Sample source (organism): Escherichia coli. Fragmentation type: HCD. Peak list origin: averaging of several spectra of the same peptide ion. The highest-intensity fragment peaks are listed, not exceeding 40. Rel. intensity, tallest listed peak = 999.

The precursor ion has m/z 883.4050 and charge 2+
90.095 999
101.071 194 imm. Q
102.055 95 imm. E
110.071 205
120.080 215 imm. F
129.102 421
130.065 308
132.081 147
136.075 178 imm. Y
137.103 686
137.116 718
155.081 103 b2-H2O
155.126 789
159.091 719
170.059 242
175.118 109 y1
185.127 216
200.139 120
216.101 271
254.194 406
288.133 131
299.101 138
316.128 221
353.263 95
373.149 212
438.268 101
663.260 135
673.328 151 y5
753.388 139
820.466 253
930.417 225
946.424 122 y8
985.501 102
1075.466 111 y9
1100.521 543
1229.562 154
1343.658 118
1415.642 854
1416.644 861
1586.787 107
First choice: ATQDFKEASDYFTSR (highly likely, 90%)
Formula: C77H112N20O28 | Bonds covered: 4 of 14 | Source protein: Protein TraG (traG, P33790)